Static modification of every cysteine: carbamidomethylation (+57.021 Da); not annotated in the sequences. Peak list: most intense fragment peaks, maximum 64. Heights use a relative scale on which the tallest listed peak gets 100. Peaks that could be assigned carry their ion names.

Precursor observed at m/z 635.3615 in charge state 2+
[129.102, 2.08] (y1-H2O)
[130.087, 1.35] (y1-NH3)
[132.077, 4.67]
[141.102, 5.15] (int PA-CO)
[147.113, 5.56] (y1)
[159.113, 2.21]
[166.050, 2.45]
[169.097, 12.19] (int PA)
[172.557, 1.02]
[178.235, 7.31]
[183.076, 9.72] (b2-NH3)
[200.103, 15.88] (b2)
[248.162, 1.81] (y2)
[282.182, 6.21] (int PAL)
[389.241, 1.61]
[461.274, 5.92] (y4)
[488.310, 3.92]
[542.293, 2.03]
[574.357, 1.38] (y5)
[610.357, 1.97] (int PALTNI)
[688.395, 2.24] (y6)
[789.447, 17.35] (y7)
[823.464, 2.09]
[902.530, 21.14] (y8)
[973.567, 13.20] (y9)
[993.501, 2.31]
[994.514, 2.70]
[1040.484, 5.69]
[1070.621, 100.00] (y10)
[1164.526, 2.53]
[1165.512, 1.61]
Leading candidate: AQPALTNINVTK (secure)
Monoisotopic mass: 1268.7089 Da | Share of listed intensity explained: 84% | Backbone bonds with an ion: 9 of 11 | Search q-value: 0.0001 | Source protein: Uncharacterized protein LOC113501792 isoform X1 (LOC113501792, A0A7E5WDY0) | Protein positions: 41-52 | Protein's organism: Trichoplusia ni

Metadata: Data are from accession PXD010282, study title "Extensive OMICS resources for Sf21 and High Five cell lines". Species listed for the study: Spodoptera frugiperda and Trichoplusia ni. The sample: strain: High Five; material: cells; extract: tryptic peptides, high pH reversed-phase prefractionated; method: MaxQuant Andromeda peak list, HCD FTMS. The protein sample was treated with trypsin for digestion. Processing: isotope clusters collapsed and converted to charge 1; other peaks left as measured.